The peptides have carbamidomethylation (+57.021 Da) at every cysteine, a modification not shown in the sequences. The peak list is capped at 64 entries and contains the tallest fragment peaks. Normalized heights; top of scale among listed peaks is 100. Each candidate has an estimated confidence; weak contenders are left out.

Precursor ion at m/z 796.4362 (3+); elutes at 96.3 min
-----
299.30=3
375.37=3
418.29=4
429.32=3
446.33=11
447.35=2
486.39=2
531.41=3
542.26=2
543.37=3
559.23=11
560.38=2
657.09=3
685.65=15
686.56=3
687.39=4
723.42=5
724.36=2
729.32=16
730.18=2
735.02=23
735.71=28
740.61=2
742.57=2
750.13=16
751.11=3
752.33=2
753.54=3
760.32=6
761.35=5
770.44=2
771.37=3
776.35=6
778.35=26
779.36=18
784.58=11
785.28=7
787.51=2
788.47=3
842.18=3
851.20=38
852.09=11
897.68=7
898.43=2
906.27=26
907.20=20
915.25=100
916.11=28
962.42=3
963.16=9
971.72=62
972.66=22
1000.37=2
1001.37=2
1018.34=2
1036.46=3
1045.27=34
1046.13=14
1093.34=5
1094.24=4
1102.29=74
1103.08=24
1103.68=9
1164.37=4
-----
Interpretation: AINFIQTTEGNLNEVEKVLVR
Posterior probability: 0.99
Elemental formula: C105H175N29O34
Monoisotopic mass: 2386.2856 Da
Mass error: +0.5 ppm
Matched intensity: 54%
Cleavages seen: 10 of 20
From protein: Flagellar filament 41 kDa core protein (fla, P11089)
Organism: Borreliella burgdorferi
Order taken from the database: A1-I2, N11-K17, V18-R21
Assigned peaks:
y16^2 915.25
y19^2 1102.29
y8 or y17^2 971.72
y15^2 851.20
y18^2 1045.27
y16-H2O^2 906.27
y13^2 750.13
y12^2 685.65
b4 446.33
b5 559.23
b6 687.39
b3 299.30
y11^2 657.09
b4-NH3 429.32
b7 788.47
b7-NH3 771.37
b4 iso1 447.35
b5 iso1 560.38
b7-H2O 770.44
y4 486.39

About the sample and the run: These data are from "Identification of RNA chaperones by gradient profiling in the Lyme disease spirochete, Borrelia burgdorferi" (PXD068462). The sample under study is from Borreliella burgdorferi. Gradient profiling of Borrelia burgdorferi lysate on a glycerol gradient to find RNA-binding proteins that co-sediment with small RNAs and nascent mRNAs. Proteins in each gradient fraction of one lysate were identified by label-free LC-MS/MS; candidate proteins were then tested for RNA chaperone activity in vitro. Sample details: run type: fraction series; strain: B31-5A4; material: cell lysate; medium: BSK-II medium; extract: glycerol gradient 10-40% fraction; fraction: fraction 4. The protease here was trypsin. Fragmentation was carried out by CID, with LTQ Orbitrap Velos as the instrument. The fragment scans are low resolution (about ±0.5 m/z).